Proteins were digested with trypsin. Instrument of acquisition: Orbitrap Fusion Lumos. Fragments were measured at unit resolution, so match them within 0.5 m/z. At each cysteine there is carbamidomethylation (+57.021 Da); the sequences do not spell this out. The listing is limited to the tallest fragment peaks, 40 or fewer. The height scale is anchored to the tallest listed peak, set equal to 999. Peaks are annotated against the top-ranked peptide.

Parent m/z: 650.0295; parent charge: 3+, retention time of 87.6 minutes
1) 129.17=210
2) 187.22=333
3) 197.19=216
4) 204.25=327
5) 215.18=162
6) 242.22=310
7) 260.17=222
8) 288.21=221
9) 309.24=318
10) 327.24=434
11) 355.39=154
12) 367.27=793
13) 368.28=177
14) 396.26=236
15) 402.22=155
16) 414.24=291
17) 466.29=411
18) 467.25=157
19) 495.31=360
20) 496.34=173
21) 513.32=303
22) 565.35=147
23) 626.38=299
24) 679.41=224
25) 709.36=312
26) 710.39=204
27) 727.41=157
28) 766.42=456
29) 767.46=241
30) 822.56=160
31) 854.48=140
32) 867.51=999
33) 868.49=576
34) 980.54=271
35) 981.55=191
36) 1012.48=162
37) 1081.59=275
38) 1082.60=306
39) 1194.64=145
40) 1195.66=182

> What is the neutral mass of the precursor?
1947.067 Da, where the mass equals 3 times (m/z − 1.00728).

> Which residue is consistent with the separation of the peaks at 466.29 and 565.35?
The gap equals 99.06 and corresponds to valine (V), which has a residue mass of 99.07.

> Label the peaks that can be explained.
129.17 b2 or y1-H2O, 204.25 y2, 242.22 b3, 367.27 y3, 368.28 y3 isotope, 466.29 y4, 467.25 y4 isotope, 565.35 y5, 626.38 b13-H2O++, 679.41 y6, 766.42 y7, 767.46 y7 isotope, 867.51 y8, 868.49 y8 isotope, 980.54 y9, 981.55 y9 isotope, 1081.59 y10 or b11, 1194.64 y11

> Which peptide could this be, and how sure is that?
GAIPTQSVLTITSNVVYGK 99%

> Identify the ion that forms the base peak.
The ion y8 accounts for m/z 867.51: the last 8 residues (TSNVVYGK), charge 1+.

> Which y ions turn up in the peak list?
y2, y3, y4, y5, y6, y7, y8, y9 and y11.

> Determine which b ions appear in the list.
b3.

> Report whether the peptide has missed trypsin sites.
Count: 0.